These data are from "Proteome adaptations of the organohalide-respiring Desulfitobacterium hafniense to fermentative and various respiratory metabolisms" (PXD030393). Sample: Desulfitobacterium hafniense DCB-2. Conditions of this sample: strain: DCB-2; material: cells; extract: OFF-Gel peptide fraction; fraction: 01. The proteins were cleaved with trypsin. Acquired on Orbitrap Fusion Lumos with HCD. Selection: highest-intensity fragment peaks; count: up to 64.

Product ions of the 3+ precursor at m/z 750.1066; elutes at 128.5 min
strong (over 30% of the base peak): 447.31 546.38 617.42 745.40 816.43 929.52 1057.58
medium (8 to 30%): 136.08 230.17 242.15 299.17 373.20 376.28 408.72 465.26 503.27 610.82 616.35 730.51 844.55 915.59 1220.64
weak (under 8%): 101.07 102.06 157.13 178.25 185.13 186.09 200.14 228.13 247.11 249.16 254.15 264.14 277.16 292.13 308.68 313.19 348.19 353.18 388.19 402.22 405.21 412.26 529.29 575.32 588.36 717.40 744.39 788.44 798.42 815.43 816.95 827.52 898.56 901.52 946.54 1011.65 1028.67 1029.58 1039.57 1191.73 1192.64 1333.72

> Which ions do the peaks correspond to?
- y1, 376.28
- y2, 447.31
- y3, 546.38
- y4, 617.42
- y5, 730.51
- y6, 844.55
- y7, 915.59
- y8, 1028.67
- y9, 1191.73
- b2, 402.22
- b3, 503.27
- b4, 616.35
- b5, 745.40
- b6, 816.43
- b7, 929.52
- b8, 1057.58
- b9, 1220.64
- b10, 1333.72
- y6-NH3, 827.52
- y7-NH3, 898.56
- y8-NH3, 1011.65
- b6-H2O, 798.42
- b8-H2O, 1039.57
- a4, 588.36
- a5, 717.40
- a6, 788.44
- a7, 901.52
- a8, 1029.58
- a9, 1192.64
- AL-CO internal, 157.13
- AL internal, 185.13
- AN internal, 186.09
- NL-CO internal, 200.14
- NL internal, 228.13
- LQ internal, 242.15
- YL-CO internal, 249.16
- QY-CO internal, 264.14
- YL internal, 277.16
- QY internal, 292.13
- LAN internal, 299.17
- ALQ internal, 313.19
- YLA internal, 348.19
- LQY internal, 405.21
- LANL internal, 412.26
- imm Q, 101.07
- imm E, 102.06
- imm Y, 136.08
- whole tag, 230.17

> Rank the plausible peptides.
[TMT6plex]-GDTLEALQYLANLAVAK[TMT6plex]
Assignment confidence: 99%
Other possibilities: -

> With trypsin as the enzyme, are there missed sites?
It has none.

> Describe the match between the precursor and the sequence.
Calculation gives m/z 750.1033, hence an error of +4.4 ppm.